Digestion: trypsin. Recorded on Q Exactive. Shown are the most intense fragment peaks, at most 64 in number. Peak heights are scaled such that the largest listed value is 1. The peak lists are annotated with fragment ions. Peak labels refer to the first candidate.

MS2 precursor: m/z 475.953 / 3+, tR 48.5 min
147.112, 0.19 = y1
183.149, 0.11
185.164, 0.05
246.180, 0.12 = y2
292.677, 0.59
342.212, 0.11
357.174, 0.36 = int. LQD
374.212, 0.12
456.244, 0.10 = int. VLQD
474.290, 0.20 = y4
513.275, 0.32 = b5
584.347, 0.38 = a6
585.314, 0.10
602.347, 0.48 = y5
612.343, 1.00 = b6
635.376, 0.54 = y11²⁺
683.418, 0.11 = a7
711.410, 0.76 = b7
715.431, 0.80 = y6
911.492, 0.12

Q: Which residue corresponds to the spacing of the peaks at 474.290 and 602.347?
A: The residue matching the gap of 128.057 is glutamine (Q), residue mass 128.059.

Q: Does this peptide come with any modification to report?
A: Modifications to report: none.

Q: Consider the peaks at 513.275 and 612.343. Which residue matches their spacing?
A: Gap 99.068: valine (V), residue mass 99.068.

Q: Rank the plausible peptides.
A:
  GVAREVVLQDIVK, 0.99

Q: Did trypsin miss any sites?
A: After R4; 1 in total.

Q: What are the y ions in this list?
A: y1, y2, y4, y5, y6 and y11.

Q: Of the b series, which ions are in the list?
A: b5, b6 and b7.

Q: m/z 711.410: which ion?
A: m/z 711.410 is assigned as b7, that is, the first 7 residues (GVAREVV), charge 1+.